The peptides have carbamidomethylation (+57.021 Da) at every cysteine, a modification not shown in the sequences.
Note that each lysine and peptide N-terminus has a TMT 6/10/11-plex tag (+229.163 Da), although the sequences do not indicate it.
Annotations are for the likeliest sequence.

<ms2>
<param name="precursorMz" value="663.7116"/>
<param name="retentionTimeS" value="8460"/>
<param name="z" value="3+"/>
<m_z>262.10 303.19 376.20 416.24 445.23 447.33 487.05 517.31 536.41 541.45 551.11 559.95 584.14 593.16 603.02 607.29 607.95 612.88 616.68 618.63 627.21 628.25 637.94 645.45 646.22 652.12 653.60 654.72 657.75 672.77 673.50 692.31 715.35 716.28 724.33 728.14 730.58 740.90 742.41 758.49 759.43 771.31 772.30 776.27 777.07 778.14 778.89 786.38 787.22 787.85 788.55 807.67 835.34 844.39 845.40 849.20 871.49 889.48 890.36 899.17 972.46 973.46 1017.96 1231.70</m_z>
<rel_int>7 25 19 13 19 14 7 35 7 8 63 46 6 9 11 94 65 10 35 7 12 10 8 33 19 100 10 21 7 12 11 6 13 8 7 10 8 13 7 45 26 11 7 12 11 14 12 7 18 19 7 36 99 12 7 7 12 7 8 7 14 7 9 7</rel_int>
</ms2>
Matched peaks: 303.19 y2, 416.24 y3, 445.23 b7++, 487.05 y8++, 517.31 y4, 551.11 y9++, 559.95 b9++, 607.29 y10++ or b10-H2O++, 616.68 b10++, 645.45 y5, 657.75 precursor-H2O+++, 672.77 b11++, 728.14 b12-H2O++, 758.49 y6, 759.43 y6 isotope, 776.27 b6, 787.85 b13++, 844.39 b14++, 871.49 y7, 889.48 b7, 899.17 b15-H2O++, 972.46 y8, 973.46 y8 isotope, 1231.70 b10
Leading candidate: SATTADLQTILQTLQR (prob. 0.99)
PTMs: only the fixed ones
Chemical formula: C82[13C]4H150N23[15N]O29
Calculated monoisotopic mass: 1988.1105 Da
Bond coverage: 9 of 15
Protein: Heat shock 70 kDa protein 14 (PAPYR_6858, A0ABQ8UEE5)
Position in protein: 960-975
Organism: Paratrimastix pyriformis
Termini: one end was not made by the enzyme
Stretches of unproven order: S1-D6, Q15-R16

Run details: Source species: Paratrimastix pyriformis. Sample details: material: cells; tmt channels: differential centrifugation subcellular fractions (LOPIT). The peptides result from digestion with trypsin. Acquired on Orbitrap Fusion with CID. The fragment scans are low resolution (about ±0.5 m/z).